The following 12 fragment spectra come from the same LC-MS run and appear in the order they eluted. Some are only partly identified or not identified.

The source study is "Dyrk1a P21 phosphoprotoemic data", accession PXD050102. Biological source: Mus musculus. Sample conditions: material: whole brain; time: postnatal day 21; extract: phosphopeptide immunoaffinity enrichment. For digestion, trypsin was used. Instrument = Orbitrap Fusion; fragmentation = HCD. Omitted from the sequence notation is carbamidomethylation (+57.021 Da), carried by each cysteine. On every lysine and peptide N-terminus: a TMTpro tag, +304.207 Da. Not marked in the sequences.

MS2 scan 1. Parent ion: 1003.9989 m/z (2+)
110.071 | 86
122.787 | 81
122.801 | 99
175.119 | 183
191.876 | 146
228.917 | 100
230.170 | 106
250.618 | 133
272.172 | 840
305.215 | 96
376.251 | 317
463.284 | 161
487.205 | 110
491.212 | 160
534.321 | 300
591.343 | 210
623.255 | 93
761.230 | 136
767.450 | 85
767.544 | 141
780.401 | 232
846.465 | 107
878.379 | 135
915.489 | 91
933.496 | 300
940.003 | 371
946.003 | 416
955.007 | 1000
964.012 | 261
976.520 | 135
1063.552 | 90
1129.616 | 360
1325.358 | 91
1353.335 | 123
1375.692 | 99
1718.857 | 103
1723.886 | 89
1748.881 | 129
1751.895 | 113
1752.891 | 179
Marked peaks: y1 = 175.119, y2 = 272.172, y5 = 623.255, y8 = 878.379, b1 = 376.251, b2 = 463.284, b3 = 534.321, b4 = 591.343, b7 = 846.465, b8 = 933.496, b10 = 1129.616, y8-H3PO4 = 780.401, y10-H3PO4 = 976.520, y11-H3PO4 = 1063.552, y15-H3PO4 = 1375.692, b8-H2O = 915.489, prec-H3PO4++ = 955.007, whole tag = 305.215
Peptide call: ASAGPSASPVPSAPSS[+79.9663]PR
Reliability: high
Alternatives: ASAGPSASPVPSAPS[+79.9663]SPR (very low)
Too few site-determining ions to place the modification firmly.
Calculated mass: 2005.9795 Da; Measured neutral mass: 2005.983 Da

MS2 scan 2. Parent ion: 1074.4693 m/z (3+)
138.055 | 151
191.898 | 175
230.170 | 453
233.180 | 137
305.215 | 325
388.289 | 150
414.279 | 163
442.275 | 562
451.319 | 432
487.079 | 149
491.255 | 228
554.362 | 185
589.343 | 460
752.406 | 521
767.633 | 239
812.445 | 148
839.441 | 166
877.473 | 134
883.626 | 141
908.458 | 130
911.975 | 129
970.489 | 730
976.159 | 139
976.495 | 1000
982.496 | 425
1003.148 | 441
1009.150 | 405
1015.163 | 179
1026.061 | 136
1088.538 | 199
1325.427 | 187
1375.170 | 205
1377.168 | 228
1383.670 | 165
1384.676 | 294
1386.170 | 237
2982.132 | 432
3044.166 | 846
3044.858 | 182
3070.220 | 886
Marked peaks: y1 = 451.319, y2 = 883.626, y4++ = 554.362, y8++ = 812.445, b1 = 442.275, b2 = 589.343, b3 = 752.406, b4 = 839.441, b5-H3PO4 = 908.458, a1 = 414.279, whole tag = 305.215
Peptide call: HFYSS[+79.9663]S[+79.9663]ES[+79.9663]EEEEESHKK
Reliability: moderate
Alternatives: HFYSS[+79.9663]SES[+79.9663]EEEEES[+79.9663]HKK (very low); HFYSS[+79.9663]S[+79.9663]ESEEEEES[+79.9663]HKK (very low)
Too few site-determining ions to place the modification firmly.
Measured neutral mass: 3220.386 Da

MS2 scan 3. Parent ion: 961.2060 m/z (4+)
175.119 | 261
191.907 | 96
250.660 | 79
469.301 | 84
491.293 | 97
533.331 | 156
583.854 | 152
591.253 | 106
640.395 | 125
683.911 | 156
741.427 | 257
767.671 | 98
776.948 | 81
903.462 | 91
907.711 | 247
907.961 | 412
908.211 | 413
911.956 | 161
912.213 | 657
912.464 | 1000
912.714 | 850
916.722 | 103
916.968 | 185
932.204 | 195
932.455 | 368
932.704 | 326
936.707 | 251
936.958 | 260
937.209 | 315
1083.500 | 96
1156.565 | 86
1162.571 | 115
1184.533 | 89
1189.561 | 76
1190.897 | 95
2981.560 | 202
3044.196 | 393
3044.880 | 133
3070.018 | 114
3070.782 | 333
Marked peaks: y1 = 175.119, b3++ = 469.301, b5++ = 533.331, b6++ = 583.854, b7++ = 640.395, b8++ = 683.911, b9++ = 741.427, b10++ = 776.948, prec-H3PO4++++ = 936.707, prec-H3PO4++++ 13C = 936.958, prec-H3PO4++++ 13C2 = 937.209
Peptide call: KAEGATLSN[+0.9840]AT[+79.9663]GAVESTSQAGDRGSVS[+79.9663]SYDR
Reliability: very low
Alternatives: KAEGATLSNATGAVESTSQAGDRGSVS[+79.9663]S[+79.9663]YDR via the M+1 peak (very low)
Measured neutral mass: 3840.795 Da

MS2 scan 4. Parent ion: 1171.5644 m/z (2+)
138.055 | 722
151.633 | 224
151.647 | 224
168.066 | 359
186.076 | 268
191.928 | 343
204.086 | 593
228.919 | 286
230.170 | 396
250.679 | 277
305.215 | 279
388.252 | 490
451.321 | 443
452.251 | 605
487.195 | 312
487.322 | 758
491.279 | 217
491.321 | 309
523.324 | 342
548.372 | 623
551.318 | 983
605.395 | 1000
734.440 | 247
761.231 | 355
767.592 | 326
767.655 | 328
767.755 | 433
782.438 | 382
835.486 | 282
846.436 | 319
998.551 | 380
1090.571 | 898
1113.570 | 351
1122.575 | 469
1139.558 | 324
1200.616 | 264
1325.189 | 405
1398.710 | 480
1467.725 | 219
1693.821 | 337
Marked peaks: y1 = 451.321, y2 = 548.372, y3 = 605.395, y4 = 734.440, y5 = 835.486, y6 = 998.551, y7 = 1113.570, y8 = 1200.616, y10 = 1398.710, b1 = 452.251, b2 = 551.318, y11-H3PO4 = 1467.725, y13-H3PO4 = 1693.821, b2-CH4SO = 487.322, b5-H3PO4 = 846.436, a2 = 523.324, prec-H3PO4++ = 1122.575, prec-CH4SO++ = 1139.558, whole tag = 305.215
Peptide call: M[+15.9949]VPES[+79.9663]PTSDYTEGPK
Reliability: very high
Calculated mass: 2341.1046 Da; Measured neutral mass: 2341.114 Da

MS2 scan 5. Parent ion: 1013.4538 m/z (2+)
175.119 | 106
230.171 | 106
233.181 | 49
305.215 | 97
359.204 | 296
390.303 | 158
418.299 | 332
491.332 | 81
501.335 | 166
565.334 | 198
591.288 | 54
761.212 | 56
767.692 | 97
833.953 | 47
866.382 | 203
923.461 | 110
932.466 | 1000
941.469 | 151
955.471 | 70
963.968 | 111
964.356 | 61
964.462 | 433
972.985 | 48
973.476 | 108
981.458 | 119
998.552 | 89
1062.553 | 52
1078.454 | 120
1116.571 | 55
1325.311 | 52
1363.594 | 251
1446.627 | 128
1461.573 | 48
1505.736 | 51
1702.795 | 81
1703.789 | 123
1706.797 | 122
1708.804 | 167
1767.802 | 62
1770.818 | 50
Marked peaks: y1 = 175.119, y3 = 359.204, y8 = 964.356, y13 = 1461.573, b1 = 418.299, b2 = 565.334, b7 = 1062.553, y5-H3PO4 = 591.288, y8-H3PO4 = 866.382, y10-H3PO4 = 1078.454, y13-H3PO4 = 1363.594, b2-CH4SO = 501.335, b7-CH4SO = 998.552, a1 = 390.303, prec-H3PO4++ = 964.462, prec-CH4SO++ = 981.458, whole tag = 305.215
Peptide call: LM[+15.9949]PSTPDSGMYS[+79.9663]PSR
Reliability: high
Calculated mass: 2024.8909 Da; Measured neutral mass: 2024.893 Da

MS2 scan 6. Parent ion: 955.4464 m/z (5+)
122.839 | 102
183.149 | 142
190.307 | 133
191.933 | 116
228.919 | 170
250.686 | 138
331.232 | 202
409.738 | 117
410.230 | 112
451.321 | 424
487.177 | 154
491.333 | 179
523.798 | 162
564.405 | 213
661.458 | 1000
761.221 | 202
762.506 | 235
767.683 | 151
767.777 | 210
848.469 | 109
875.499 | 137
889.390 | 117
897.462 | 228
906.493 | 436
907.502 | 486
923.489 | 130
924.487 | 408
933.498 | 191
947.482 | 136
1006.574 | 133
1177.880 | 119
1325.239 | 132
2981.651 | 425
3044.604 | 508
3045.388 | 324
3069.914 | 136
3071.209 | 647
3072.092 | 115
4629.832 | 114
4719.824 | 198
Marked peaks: y1 = 451.321, y2 = 564.405, y3 = 661.458, y3++ = 331.232, y4 = 762.506, b6 = 933.498
Peptide call: QLSNAN[+0.9840]IGQSPHTDDHS[+79.9663]DT[+79.9663]DHEEDRDNQQFLTPIK via the M+1 peak
Reliability: very low
Alternatives: QLSN[+0.9840]ANIGQSPHTDDHS[+79.9663]DT[+79.9663]DHEEDRDNQQFLTPIK via the M+1 peak (very low); QLSNANIGQS[+79.9663]PHTDDHS[+79.9663]DTDHEEDRDNQQFLTPIK via the M+2 peak (very low)
Measured neutral mass: 4772.196 Da (M+1 peak)

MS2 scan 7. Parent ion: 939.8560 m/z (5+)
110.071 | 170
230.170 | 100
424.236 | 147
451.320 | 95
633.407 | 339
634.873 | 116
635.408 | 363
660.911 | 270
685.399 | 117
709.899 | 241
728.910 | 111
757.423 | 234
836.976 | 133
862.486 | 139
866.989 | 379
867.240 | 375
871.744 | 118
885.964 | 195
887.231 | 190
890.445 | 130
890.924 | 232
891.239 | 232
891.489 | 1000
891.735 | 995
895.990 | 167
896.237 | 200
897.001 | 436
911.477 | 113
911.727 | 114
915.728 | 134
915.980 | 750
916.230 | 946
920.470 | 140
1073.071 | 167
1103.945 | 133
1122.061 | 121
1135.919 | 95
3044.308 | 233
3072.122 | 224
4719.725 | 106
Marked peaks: y1 = 451.320, y3 = 635.408, y6++ = 633.407, b4++ = 424.236, H immonium = 110.071
Peptide call: YELHAGTEST[+79.9663]PSVVVHVCDSDMEEEEDPKTSPK
Reliability: very low
Alternatives: YELHAGTES[+79.9663]TPSVVVHVCDSDMEEEEDPKTSPK (very low); YELHAGTESTPS[+79.9663]VVVHVCDSDMEEEEDPKTSPK (very low); YELHAGT[+79.9663]ESTPSVVVHVCDSDMEEEEDPKTSPK (very low)
Too few site-determining ions to place the modification firmly.
Measured neutral mass: 4694.244 Da

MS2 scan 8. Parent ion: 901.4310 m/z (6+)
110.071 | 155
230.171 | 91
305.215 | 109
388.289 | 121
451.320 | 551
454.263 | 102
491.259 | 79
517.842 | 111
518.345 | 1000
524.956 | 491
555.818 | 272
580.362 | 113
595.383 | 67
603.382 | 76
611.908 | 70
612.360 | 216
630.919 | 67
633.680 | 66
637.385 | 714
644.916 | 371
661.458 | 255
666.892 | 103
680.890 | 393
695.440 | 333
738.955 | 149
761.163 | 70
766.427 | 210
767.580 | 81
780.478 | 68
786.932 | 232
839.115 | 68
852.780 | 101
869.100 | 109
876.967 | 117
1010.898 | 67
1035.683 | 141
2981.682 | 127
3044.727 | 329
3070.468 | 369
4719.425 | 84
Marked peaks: y1 = 451.320, y3 = 661.458, y5++ = 611.908, b4++ = 555.818, b5++ = 612.360, b6++ = 680.890, b6+++ = 454.263, b8++ = 786.932, b8+++ = 524.956, H immonium = 110.071, whole tag = 305.215
Peptide call: EKEDLHPDPEVQS[+79.9663]AKDET[+79.9663]FGEYS[+79.9663]DS[+79.9663]DEKPLK
Reliability: very low
Alternatives: EKEDLHPDPEVQS[+79.9663]AKDETFGEY[+79.9663]S[+79.9663]DS[+79.9663]DEKPLK (very low); EKEDLHPDPEVQS[+79.9663]AKDET[+79.9663]FGEY[+79.9663]S[+79.9663]DSDEKPLK (very low); EKEDLHPDPEVQSAKDET[+79.9663]FGEY[+79.9663]S[+79.9663]DS[+79.9663]DEKPLK (very low)
Too few site-determining ions to place the modification firmly.
Measured neutral mass: 5402.542 Da

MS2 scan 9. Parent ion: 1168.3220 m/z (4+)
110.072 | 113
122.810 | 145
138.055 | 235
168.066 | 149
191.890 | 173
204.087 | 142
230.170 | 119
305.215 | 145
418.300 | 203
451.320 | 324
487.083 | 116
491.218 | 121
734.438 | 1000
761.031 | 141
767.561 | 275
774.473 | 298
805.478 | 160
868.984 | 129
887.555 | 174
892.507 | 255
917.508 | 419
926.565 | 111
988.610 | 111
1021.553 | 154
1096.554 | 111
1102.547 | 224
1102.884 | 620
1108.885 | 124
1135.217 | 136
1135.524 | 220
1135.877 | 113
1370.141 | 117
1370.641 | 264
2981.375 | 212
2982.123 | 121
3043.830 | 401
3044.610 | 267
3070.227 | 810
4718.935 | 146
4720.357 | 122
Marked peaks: y1 = 451.320, y4 = 734.438, y5 = 805.478, y6 = 892.507, y7 = 1021.553, y14++ = 868.984, y15++ = 917.508, b1 = 418.300, b5 = 774.473, b6 = 887.555, b7 = 988.610, H immonium = 110.072, whole tag = 305.215
Peptide call: IGALDLTNSSSSSS[+79.9663]PTTTTHSPAAS[+79.9663]PPPHTAVLESAPADK via the M+1 peak
Reliability: very low
Alternatives: IGALDLTNSSSSSS[+79.9663]PTTTTHS[+79.9663]PAASPPPHTAVLESAPADK via the M+1 peak (very low); IGALDLTNSSSSSSPTTTTHS[+79.9663]PAAS[+79.9663]PPPHTAVLESAPADK via the M+1 peak (very low)
Too few site-determining ions to place the modification firmly.
Measured neutral mass: 4669.259 Da (M+1 peak)

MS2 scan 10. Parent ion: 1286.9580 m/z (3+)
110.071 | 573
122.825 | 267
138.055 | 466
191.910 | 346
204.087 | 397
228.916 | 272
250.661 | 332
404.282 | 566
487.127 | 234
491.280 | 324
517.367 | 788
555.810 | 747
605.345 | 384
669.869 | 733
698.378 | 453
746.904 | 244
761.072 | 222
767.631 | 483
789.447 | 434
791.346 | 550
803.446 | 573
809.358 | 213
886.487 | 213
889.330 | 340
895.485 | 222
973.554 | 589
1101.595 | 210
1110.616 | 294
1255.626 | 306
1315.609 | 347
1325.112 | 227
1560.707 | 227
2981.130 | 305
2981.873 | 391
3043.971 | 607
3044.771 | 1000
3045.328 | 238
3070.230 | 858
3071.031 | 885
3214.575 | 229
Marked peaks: y8 = 889.330, b1 = 404.282, b2 = 517.367, b6 = 973.554, b7 = 1110.616, b7++ = 555.810, b8++ = 605.345, b9++ = 669.869, b10++ = 698.378, b11++ = 746.904, b12++ = 803.446, b14++ = 895.485, y8-H3PO4 = 791.346, y13-H3PO4 = 1315.609, y16-H3PO4 = 1560.707, b14-H2O++ = 886.487, H immonium = 110.071
Peptide call: VIPTEEHVEGPLPSPVTNGTSPAQLN[+0.9840]GGS[+79.9663]VCSSR
Reliability: high
Calculated mass: 3857.8468 Da; Measured neutral mass: 3857.852 Da

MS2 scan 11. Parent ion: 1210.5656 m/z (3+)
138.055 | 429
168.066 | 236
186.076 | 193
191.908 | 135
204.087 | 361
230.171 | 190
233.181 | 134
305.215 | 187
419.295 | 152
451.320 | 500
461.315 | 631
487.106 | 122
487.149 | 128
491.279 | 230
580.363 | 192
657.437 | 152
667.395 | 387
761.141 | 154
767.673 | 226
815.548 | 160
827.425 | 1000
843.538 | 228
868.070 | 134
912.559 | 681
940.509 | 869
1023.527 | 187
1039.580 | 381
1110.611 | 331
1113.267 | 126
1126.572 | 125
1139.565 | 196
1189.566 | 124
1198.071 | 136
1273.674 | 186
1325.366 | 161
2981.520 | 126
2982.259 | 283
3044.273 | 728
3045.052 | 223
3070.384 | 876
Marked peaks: y1 = 451.320, y2 = 580.363, y3 = 667.395, y4 = 827.425, y5 = 940.509, y6 = 1039.580, y7 = 1110.611, y8 = 1273.674, b1 = 461.315, b3 = 657.437, b5 = 843.538, b6-H3PO4 = 912.559, a5 = 815.548, whole tag = 305.215
Peptide call: RPVSVS[+79.9663]PSSS[+79.9663]QEIS[+79.9663]ENQYAVICSEK
Reliability: very low
Alternatives: RPVSVS[+79.9663]PSS[+79.9663]SQEIS[+79.9663]ENQYAVICSEK (very low); RPVSVS[+79.9663]PS[+79.9663]SSQEIS[+79.9663]ENQYAVICSEK (very low); RPVSVS[+79.9663]PSS[+79.9663]S[+79.9663]QEISENQYAVICSEK (very low)
Too few site-determining ions to place the modification firmly.
Measured neutral mass: 3628.675 Da

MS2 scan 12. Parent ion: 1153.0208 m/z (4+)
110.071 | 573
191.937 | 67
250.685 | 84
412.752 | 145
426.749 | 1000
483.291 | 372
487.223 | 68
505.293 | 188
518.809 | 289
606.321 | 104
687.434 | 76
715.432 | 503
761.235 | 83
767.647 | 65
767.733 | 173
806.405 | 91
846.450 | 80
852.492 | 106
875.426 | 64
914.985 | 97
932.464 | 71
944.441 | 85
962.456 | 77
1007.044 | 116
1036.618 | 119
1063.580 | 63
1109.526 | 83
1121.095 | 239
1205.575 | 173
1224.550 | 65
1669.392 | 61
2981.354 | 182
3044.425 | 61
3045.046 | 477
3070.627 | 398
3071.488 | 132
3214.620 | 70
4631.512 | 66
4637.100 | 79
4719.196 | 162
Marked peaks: y6 = 606.321, y8 = 806.405, b2 = 505.293, b4 = 715.432, b5 = 852.492, b5++ = 426.749, b6++ = 483.291, b7 = 1036.618, b7++ = 518.809, b14++ = 846.450, b15++ = 914.985, b17++ = 1007.044, b18++ = 1063.580, b19++ = 1121.095, y9-H3PO4 = 875.426, y10-H3PO4 = 962.456, y11-H3PO4 = 1109.526, y12-H3PO4 = 1224.550, a4 = 687.434, H immonium = 110.071
Peptide call: AEPLHLAPGADDLSHLALDPCLS[+79.9663]DETYDFSS[+79.9663]AESGSSLR via the M+1 peak
Reliability: low
Alternatives: AEPLHLAPGADDLSHLALDPCLSDET[+79.9663]YDFSS[+79.9663]AESGSSLR via the M+1 peak (very low); AEPLHLAPGADDLSHLALDPCLSDETY[+79.9663]DFSS[+79.9663]AESGSSLR via the M+1 peak (very low); AEPLHLAPGADDLSHLALDPCLS[+79.9663]DETYDFS[+79.9663]SAESGSSLR via the M+1 peak (very low)
Too few site-determining ions to place the modification firmly.
Measured neutral mass: 4608.054 Da (M+1 peak)